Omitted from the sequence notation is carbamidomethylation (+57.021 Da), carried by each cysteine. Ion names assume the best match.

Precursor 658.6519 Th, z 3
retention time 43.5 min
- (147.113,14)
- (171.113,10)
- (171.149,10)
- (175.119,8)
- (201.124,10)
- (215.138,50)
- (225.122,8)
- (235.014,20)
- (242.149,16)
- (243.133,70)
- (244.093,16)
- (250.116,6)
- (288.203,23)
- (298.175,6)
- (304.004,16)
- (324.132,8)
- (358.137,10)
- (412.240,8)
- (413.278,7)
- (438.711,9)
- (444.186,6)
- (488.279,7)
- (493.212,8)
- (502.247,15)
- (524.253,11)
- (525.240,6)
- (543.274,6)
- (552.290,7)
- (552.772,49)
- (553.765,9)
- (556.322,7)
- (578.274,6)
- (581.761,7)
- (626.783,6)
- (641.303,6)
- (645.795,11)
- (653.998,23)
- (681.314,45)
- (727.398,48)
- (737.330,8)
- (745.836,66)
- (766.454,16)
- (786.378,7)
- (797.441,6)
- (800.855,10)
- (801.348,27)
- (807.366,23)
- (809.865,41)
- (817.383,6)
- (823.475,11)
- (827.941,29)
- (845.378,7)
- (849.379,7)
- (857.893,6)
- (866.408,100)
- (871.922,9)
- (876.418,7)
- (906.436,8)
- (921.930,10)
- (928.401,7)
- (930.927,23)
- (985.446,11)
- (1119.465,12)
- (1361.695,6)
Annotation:
| m/z | ion |
|---|---|
| 175.119 | y1 |
| 215.138 | a2 |
| 225.122 | b2-H2O |
| 242.149 | internal LQ |
| 243.133 | b2 |
| 244.093 | internal QD |
| 288.203 | y2 |
| 488.279 | y4 |
| 524.253 | y8 2+ |
| 581.761 | y9 2+ |
| 645.795 | y10 2+ |
| 681.314 | y11 2+ |
| 745.836 | y12 2+ |
| 800.855 | y13-H2O 2+ |
| 801.348 | y13-NH3 2+ |
| 809.865 | y13 2+ |
| 857.893 | y14-NH3 2+ |
| 866.408 | y14 2+ |
| 921.930 | y15-H2O 2+ |
| 930.927 | y15 2+ |
Putative peptide: LELQEAQDQCRDAELR
How sure: 99%
Modifications: only the fixed ones
Monoisotopic mass: 1972.9273 Da
Precursor mass error: +3.3 ppm
Bonds covered: 11 of 15
From protein: CAP-Gly domain containing linker protein 2 (CLIP2, A0AAA9RZZ2)
Protein positions: 720-735
Measured neutral mass: 1972.934 Da
Residues whose order the peaks leave open: Q9-D12, A13-E14

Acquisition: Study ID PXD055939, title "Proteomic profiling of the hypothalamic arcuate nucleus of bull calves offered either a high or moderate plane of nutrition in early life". Organism: Bos taurus. Sample details: material: hypothalamic arcuate nucleus. The digest was prepared with trypsin. The instrument in this experiment was Q Exactive HF; ions were fragmented by HCD.